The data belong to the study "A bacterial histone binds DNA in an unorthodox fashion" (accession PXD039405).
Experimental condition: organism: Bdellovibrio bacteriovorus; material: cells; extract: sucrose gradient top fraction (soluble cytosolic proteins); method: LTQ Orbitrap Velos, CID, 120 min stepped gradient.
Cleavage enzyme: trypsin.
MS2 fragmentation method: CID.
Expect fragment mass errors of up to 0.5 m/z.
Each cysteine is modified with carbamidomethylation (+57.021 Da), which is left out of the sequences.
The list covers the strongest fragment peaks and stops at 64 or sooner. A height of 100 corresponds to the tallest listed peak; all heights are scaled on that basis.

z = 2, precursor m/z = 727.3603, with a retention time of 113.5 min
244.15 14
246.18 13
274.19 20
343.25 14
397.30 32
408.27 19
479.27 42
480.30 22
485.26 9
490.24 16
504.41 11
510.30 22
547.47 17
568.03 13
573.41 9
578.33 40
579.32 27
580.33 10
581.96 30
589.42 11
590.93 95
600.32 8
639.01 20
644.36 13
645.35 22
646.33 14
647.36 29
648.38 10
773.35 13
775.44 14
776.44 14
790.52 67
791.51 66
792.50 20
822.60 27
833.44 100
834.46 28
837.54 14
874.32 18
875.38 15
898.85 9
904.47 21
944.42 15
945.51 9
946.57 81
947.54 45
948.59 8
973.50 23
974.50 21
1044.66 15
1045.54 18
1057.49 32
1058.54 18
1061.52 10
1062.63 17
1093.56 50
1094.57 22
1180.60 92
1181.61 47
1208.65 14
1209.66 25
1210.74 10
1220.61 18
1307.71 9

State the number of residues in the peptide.
Peptide length = 12 residues.

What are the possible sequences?
- SWSFLDAHIYSK (99%)

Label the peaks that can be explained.
397.30 = y3 | 510.30 = y4 | 647.36 = y5 | 833.44 = y7 | 946.57 = y8 | 1093.56 = y9 | 547.47 = y9^2+ | 1180.60 = y10 | 590.93 = y10^2+ | 274.19 = b2 | 944.42 = b8 | 1057.49 = b9 | 1220.61 = b10 | 1307.71 = b11 | 581.96 = y10-H2O^2+ | 343.25 = b3-H2O | 490.24 = b4-H2O | 246.18 = a2 | 648.38 = y5 13C | 834.46 = y7 13C | 945.51 = b8 13C | 947.54 = y8 13C | 1058.54 = b9 13C | 1094.57 = y9 13C | 1181.61 = y10 13C

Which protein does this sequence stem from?
Endonuclease/exonuclease/phosphatase domain-containing protein (B9G79_07425, A0A1Z3N7I2, Bdellovibrio bacteriovorus), residues 299 to 310 (not unique: other genes encoding it, 1).

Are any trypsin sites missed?
No, none.

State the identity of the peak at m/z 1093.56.
m/z 1093.56: y9, the last 9 residues (FLDAHIYSK), charge 1+.

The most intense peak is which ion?
The peak at m/z 833.44 is the ion y7, which here means the last 7 residues (DAHIYSK), charge 1+.